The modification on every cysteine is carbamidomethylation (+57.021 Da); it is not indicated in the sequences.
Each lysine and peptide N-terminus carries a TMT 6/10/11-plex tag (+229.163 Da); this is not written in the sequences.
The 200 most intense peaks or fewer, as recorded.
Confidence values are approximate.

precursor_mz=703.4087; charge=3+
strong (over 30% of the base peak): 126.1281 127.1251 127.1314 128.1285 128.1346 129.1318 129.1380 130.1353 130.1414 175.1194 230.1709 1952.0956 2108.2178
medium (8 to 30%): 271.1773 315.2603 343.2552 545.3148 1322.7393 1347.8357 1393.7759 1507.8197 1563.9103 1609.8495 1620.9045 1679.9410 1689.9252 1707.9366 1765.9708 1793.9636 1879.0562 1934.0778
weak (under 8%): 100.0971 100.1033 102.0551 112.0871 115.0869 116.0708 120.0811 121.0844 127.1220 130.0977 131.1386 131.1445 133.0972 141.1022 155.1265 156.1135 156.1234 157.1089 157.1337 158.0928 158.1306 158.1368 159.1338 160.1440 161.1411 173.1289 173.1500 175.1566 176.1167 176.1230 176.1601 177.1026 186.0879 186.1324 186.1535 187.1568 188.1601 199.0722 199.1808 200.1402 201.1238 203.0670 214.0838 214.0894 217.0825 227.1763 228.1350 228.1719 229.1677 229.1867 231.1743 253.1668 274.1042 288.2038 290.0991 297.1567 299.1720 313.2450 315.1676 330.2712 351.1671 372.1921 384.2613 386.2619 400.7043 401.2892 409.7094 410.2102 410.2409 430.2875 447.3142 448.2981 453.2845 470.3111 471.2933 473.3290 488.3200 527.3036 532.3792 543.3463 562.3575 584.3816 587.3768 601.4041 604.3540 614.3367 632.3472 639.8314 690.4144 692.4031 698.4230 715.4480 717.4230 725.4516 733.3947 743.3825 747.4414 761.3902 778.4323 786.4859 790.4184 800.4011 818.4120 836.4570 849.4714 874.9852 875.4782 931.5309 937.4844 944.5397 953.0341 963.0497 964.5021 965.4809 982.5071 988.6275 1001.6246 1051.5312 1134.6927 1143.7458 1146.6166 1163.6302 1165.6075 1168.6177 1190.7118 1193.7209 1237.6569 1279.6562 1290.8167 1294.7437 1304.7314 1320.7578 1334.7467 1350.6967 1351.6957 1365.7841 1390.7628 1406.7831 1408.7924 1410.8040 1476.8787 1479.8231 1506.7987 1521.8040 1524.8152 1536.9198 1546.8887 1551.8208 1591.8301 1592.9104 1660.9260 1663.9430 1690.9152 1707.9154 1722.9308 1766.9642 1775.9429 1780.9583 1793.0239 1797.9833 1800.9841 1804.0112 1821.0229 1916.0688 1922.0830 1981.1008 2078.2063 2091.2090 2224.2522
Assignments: y1 175.1194, y2 288.2038, y3 401.2892, y4 488.3200, y5 601.4041, y6 715.4480, y7 786.4859, y8 1143.7458, y9 1290.8167, y10 1347.8357, y11 1476.8787, y12 1563.9103, y14 1765.9708, b1 343.2552, b2 430.2875, b3 545.3148, b4 632.3472, b5 761.3902, b6 818.4120, b7 965.4809, b8 1322.7393, b9 1393.7759, b10 1507.8197, b11 1620.9045, b12 1707.9366, b13 1821.0229, y1-H2O 157.1089, y1-NH3 158.0928, y2-NH3 271.1773, y3-NH3 384.2613, y4-H2O 470.3111, y4-NH3 471.2933, y5-NH3 584.3816, y6-NH3 698.4230, y12-NH3 1546.8887, y13-H2O 1660.9260, b3-H2O 527.3036, b4-H2O 614.3367, b5-H2O 743.3825, b6-H2O 800.4011, b8-H2O 1304.7314, b12-H2O 1689.9252, a1 315.2603, a4 604.3540, a5 733.3947, a6 790.4184, a7 937.4844, a8 1294.7437, a9 1365.7841, a10 1479.8231, a11 1592.9104, a12 1679.9410, a13 1793.0239, precursor 2108.2178, int. LS-CO 173.1289, int. AN 186.0879, int. SE-H2O 199.0722, int. LL-CO 199.1808, int. NL-CO 200.1402, int. LS 201.1238, int. SD 203.0670, int. SE 217.0825, int. LL 227.1763, int. NL 228.1350, int. SEG 274.1042, int. SDS 290.0991, int. NLS-H2O 297.1567, int. ANL 299.1720, int. NLS 315.1676, int. KAN 543.3463, int. GFK 562.3575, int. FKAN 690.4144, Imm-E 102.0551, Imm-R-NH3 112.0871, Imm-F 120.0811, intact tag 230.1709, reporter ion 126.1281, reporter ion 127.1220, reporter ion 127.1251, reporter ion 127.1314, reporter ion 128.1285, reporter ion 128.1346, reporter ion 129.1318, reporter ion 129.1380, reporter ion 130.1353, reporter ion 130.1414, reporter ion 131.1386, reporter ion 131.1445, Imm-F isotope 121.0844, y1 isotope 176.1230, intact tag isotope 231.1743, b12-H2O isotope 1690.9152, y14 isotope 1766.9642
ID: ISDSEGFKANLSLLR (prob. 99%)
Modifications: only the fixed ones; Intensity explained: 78%; Bond coverage: 14 of 14; Protein match: Splicing factor, proline- and glutamine-rich (SFPQ, P23246); Taxon: Homo sapiens; Neutral mass: 2107.204 Da; Residues whose order the peaks leave open: none

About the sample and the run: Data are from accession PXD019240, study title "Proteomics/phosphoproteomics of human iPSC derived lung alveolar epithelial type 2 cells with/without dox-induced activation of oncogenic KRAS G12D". Sample species: Homo sapiens. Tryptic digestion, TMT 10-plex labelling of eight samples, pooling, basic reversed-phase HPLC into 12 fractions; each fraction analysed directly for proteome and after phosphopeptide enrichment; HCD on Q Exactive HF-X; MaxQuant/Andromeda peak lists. Recorded for this sample: strain: iPSC line with NKX2-1 GFP and SFTPC tdTomato reporters; material: iPSC-derived alveolar epithelial type 2 cells; genotype: doxycycline-inducible KRAS G12D in AAVS1; extract: whole proteome; tmt mix: doxycycline vs vehicle. The sample was digested using trypsin. The instrument used was Q Exactive HF-X. Multiply charged fragments may be listed at their singly charged m/z, since the data were charge-deconvoluted.